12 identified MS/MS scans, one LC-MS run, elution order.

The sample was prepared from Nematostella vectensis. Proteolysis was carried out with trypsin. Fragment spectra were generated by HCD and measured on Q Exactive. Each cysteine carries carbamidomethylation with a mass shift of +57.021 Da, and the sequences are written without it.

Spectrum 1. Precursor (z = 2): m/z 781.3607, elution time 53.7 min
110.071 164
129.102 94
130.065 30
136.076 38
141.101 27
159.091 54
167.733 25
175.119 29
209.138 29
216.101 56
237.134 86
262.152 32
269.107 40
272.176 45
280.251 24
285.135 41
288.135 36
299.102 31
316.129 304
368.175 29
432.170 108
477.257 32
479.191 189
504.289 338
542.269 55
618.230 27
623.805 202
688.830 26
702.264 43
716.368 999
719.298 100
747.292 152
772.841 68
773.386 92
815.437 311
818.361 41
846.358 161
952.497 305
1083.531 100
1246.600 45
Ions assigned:
| m/z | ion |
|---|---|
| 175.119 | y1 |
| 262.152 | y2 |
| 504.289 | y4 |
| 716.368 | y6 |
| 815.437 | y7 |
| 952.497 | y8 |
| 1083.531 | y9 |
| 542.269 | y9^2+ |
| 1246.600 | y10 |
| 623.805 | y10^2+ |
| 316.129 | b2 |
| 479.191 | b3 |
| 747.292 | b5 |
| 846.358 | b6 |
| 288.135 | a2 |
| 719.298 | a5 |
| 818.361 | a6 |
| 209.138 | internal HV-28 |
| 237.134 | internal HV |
| 269.107 | internal MH |
| 368.175 | internal MHV |
| 432.170 | internal YMH |
| 110.071 | imm(H) |
| 136.076 | imm(Y) |
| 159.091 | imm(W) |
Sequence: WEYMHVPDKNSR (good, 90%)

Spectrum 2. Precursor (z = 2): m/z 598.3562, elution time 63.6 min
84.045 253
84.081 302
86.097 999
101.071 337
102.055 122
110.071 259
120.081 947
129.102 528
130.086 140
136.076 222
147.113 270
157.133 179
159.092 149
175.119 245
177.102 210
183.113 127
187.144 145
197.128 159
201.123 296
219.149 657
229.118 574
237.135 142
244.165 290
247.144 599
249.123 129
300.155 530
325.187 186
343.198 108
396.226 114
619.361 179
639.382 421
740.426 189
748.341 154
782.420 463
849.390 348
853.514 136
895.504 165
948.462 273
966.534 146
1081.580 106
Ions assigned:
| m/z | ion |
|---|---|
| 147.113 | y1 |
| 244.165 | y2 |
| 639.382 | y6 |
| 740.426 | y7 |
| 853.514 | y8 |
| 343.198 | b3 |
| 129.102 | y1-18 |
| 130.086 | y1-17 |
| 197.128 | b2-18 |
| 325.187 | b3-18 |
| 187.144 | a2 |
| 396.226 | internal PGLQ |
| 84.045 | imm(Q-17) |
| 84.081 | imm(K-17) |
| 86.097 | imm(L/I) |
| 101.071 | imm(Q) |
Sequence: LTQLTPGLQPK (firm, 99%)

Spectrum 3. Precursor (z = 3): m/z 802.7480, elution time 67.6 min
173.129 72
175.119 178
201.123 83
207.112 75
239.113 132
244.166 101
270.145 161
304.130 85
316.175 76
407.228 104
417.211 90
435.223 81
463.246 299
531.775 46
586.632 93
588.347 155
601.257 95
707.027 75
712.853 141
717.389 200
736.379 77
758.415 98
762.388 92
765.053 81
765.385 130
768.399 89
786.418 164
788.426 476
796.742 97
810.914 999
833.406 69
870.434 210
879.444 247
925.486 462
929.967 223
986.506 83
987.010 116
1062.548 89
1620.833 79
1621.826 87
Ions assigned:
| m/z | ion |
|---|---|
| 175.119 | y1 |
| 588.347 | y5 |
| 717.389 | y6 |
| 788.426 | y7 |
| 925.486 | y8 |
| 463.246 | y8^2+ |
| 1062.548 | y9 |
| 531.775 | y9^2+ |
| 712.853 | y12^2+ |
| 762.388 | y13^2+ |
| 1620.833 | y14 |
| 810.914 | y14^2+ |
| 879.444 | y15^2+ |
| 929.967 | y16^2+ |
| 986.506 | y17^2+ |
| 707.027 | y18^3+ |
| 765.053 | y20^3+ |
| 201.123 | b2 |
| 435.223 | b4 |
| 786.418 | b7 |
| 870.434 | y15-18^2+ |
| 270.145 | b3-18 |
| 417.211 | b4-18 |
| 768.399 | b7-18 |
| 173.129 | a2 |
| 407.228 | a4 |
| 758.415 | a7 |
| 796.742 | precursor-18^3+ |
| 239.113 | internal TH |
| 765.385 | y20^3+ 13C |
| 987.010 | y17^2+ 13C |
| 1621.826 | y14 13C |
Sequence: LSSFLTHPVFNTHHAETNVVR (firm, 99%)

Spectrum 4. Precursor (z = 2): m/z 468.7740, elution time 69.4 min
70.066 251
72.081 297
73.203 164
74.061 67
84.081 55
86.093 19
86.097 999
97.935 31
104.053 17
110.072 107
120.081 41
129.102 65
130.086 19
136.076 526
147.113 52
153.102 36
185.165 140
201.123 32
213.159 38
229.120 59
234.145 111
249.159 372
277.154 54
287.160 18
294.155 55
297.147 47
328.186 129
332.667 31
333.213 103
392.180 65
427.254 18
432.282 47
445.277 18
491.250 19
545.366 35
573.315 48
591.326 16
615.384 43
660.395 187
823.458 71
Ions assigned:
| m/z | ion |
|---|---|
| 147.113 | y1 |
| 234.145 | y2 |
| 333.213 | y3 |
| 432.282 | y4 |
| 545.366 | y5 |
| 660.395 | y6 |
| 823.458 | y7 |
| 277.154 | b2 |
| 392.180 | b3 |
| 129.102 | y1-18 |
| 130.086 | y1-17 |
| 249.159 | a2 |
| 185.165 | internal IV-28 |
| 201.123 | internal DI-28 |
| 213.159 | internal IV |
| 229.120 | internal DI |
| 328.186 | internal DIV |
| 427.254 | internal DIVV |
| 491.250 | internal YDIV |
| 72.081 | imm(V) |
| 84.081 | imm(K-17) |
| 86.097 | imm(L/I) |
| 136.076 | imm(Y) |
Sequence: LYDIVVSK (firm, 99%)

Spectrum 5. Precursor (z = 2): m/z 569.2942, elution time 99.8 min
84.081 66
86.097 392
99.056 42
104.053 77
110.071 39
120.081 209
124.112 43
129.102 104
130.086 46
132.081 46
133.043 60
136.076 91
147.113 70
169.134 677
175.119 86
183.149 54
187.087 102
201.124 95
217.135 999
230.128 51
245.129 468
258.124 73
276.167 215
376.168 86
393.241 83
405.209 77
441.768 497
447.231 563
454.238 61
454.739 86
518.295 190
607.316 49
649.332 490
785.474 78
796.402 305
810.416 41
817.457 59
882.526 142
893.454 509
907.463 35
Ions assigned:
| m/z | ion |
|---|---|
| 175.119 | y1 |
| 276.167 | y2 |
| 405.209 | y3 |
| 518.295 | y4 |
| 649.332 | y5 |
| 796.402 | y6 |
| 893.454 | y7 |
| 447.231 | y7^2+ |
| 245.129 | b2 |
| 217.135 | a2 |
| 376.168 | internal MPF |
| 86.097 | imm(L/I) |
| 104.053 | imm(M) |
| 120.081 | imm(F) |
Sequence: LMPFMLETR (firm, 99%)

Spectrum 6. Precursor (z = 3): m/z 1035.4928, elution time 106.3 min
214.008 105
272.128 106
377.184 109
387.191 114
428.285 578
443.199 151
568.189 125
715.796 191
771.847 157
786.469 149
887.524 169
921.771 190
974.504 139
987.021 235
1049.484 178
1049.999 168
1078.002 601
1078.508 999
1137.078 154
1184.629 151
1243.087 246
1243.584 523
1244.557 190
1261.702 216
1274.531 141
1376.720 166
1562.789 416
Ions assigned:
| m/z | ion |
|---|---|
| 428.285 | y4 |
| 786.469 | y8 |
| 887.524 | y9 |
| 1261.702 | y12 |
| 1376.720 | y13 |
| 1562.789 | y14 |
| 443.199 | b4 |
| 771.847 | b14^2+ |
| 987.021 | y18-17^2+ |
Sequence: AAYHGPCWDGDKAIWDCTLTSASLPAIK (good, 90%)

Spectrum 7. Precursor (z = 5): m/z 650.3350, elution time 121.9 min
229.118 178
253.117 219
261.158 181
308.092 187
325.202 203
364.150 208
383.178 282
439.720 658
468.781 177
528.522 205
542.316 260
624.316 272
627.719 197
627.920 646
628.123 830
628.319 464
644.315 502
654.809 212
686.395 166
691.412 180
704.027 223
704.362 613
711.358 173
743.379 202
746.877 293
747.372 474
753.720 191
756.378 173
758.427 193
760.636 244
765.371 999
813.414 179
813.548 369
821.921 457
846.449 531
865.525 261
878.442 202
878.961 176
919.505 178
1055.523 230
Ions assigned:
| m/z | ion |
|---|---|
| 644.315 | y6 |
| 743.379 | y7 |
| 765.371 | y14^2+ |
| 821.921 | y15^2+ |
| 1055.523 | y20^2+ |
| 704.027 | y20^3+ |
| 627.719 | y30^5+ |
| 878.442 | b9 |
| 439.720 | b9^2+ |
| 711.358 | b14^2+ |
| 746.877 | b15^2+ |
| 756.378 | y14-18^2+ |
| 813.414 | y15-17^2+ |
| 627.920 | y30^5+ 13C |
| 628.123 | y30^5+ 13C2 |
| 628.319 | y30^5+ 13C3 |
Sequence: LPDGSGITHLFPADALLSTAHQYVVSHTGSR (good, 90%)

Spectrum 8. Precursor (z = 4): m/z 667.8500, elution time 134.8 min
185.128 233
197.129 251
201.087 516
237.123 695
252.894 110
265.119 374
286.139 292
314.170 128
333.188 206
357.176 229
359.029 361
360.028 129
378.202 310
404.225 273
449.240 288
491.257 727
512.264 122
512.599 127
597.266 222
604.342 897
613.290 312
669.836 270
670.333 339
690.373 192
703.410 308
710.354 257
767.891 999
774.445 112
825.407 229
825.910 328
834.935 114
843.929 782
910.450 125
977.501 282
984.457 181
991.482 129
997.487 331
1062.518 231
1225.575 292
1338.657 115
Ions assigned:
| m/z | ion |
|---|---|
| 690.373 | y5 |
| 991.482 | y7 |
| 1062.518 | y8 |
| 1225.575 | y9 |
| 613.290 | y9^2+ |
| 1338.657 | y10 |
| 669.836 | y10^2+ |
| 767.891 | y12^2+ |
| 512.264 | y12^3+ |
| 825.407 | y13^2+ |
| 910.450 | y15^2+ |
| 997.487 | y17^2+ |
| 265.119 | b2 |
| 378.202 | b3 |
| 449.240 | b4 |
| 710.354 | y11-18^2+ |
| 237.123 | a2 |
| 185.128 | internal LA |
| 197.129 | internal PV |
| 286.139 | internal GLD |
| 512.599 | y12^3+ 13C |
| 670.333 | y10^2+ 13C |
| 825.910 | y13^2+ 13C |
Sequence: TYLAIISSGLDPVIYAWDKYHSR (firm, 99%)
Another precursor seems to contribute: AEIPPAMEALSDAVISAGTR, charge 3, m/z 667.01; its peaks: b2 201.087, b3 314.170, y3 333.188, y4 404.225, y5 491.257, y6 604.342, y7 703.410, y8 774.445

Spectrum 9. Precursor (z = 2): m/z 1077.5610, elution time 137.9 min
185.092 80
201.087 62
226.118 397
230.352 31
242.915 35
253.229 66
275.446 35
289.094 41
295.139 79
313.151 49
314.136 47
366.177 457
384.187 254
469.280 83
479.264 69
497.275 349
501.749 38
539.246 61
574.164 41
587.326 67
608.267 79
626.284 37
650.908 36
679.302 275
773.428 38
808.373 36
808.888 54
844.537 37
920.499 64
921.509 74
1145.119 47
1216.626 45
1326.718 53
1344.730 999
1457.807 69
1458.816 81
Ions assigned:
| m/z | ion |
|---|---|
| 587.326 | y5 |
| 773.428 | y7 |
| 920.499 | y8 |
| 1344.730 | y12 |
| 1457.807 | y13 |
| 185.092 | b2 |
| 314.136 | b3 |
| 539.246 | b5 |
| 626.284 | b6 |
| 1326.718 | y12-18 |
| 608.267 | b6-18 |
| 679.302 | b7-18 |
| 1216.626 | b12-18 |
| 201.087 | internal AE |
| 226.118 | internal PQ |
| 295.139 | internal PQS-18 |
| 313.151 | internal PQS |
| 384.187 | internal PQSA |
| 497.275 | internal PQSAI |
| 921.509 | y8 13C |
| 1458.816 | y13 13C |
Sequence: (ac)-AAEPQSAIPIVDFSVFGVHK (good, 90%)

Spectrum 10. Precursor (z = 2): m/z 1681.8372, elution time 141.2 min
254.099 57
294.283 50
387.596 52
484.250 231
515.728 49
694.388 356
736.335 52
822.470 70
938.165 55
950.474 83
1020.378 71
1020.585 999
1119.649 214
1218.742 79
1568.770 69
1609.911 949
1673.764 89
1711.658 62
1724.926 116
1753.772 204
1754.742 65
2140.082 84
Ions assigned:
| m/z | ion |
|---|---|
| 484.250 | y4 |
| 694.388 | y6 |
| 822.470 | y7 |
| 1020.585 | y9 |
| 1119.649 | y10 |
| 1218.742 | y11 |
| 1609.911 | y14 |
| 1724.926 | y15 |
| 2140.082 | y19 |
| 1568.770 | y26^2+ |
| 950.474 | b7 |
| 1753.772 | b14 |
Sequence: LLYCLWTCLGQDDDPFFVVPTKPLPPDR (good, 90%)

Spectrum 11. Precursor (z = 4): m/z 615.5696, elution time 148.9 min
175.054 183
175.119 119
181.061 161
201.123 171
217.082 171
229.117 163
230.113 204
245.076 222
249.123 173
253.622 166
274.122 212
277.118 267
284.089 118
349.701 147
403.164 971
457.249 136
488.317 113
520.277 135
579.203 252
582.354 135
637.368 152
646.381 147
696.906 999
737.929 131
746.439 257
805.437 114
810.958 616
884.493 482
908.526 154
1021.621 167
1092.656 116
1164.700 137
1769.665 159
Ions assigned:
| m/z | ion |
|---|---|
| 908.526 | y7 |
| 1021.621 | y8 |
| 1092.656 | y9 |
| 582.354 | y10^2+ |
| 646.381 | y11^2+ |
| 696.906 | y12^2+ |
| 746.439 | y13^2+ |
| 810.958 | y14^2+ |
| 884.493 | y15^2+ |
| 245.076 | b2 |
| 579.203 | b5 |
| 637.368 | y11-18^2+ |
| 737.929 | y13-17^2+ |
| 284.089 | b3-18 |
| 217.082 | a2 |
| 201.123 | internal VT |
| 229.117 | internal EV |
| 230.113 | internal TQ |
| 249.123 | internal FT |
| 277.118 | internal FE |
Sequence: DEGNYIFEVTQAALFRPFTIK (firm, 99%)

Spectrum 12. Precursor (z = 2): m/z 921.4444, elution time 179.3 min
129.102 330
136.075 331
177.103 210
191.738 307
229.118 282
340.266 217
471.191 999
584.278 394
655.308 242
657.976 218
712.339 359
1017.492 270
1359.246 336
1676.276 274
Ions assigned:
| m/z | ion |
|---|---|
| 471.191 | b4 |
| 584.278 | b5 |
| 655.308 | b6 |
| 712.339 | b7 |
| 229.118 | internal LD |
Sequence: (pyro)-QMLDIAGIFKEFEGFGG (good, 90%)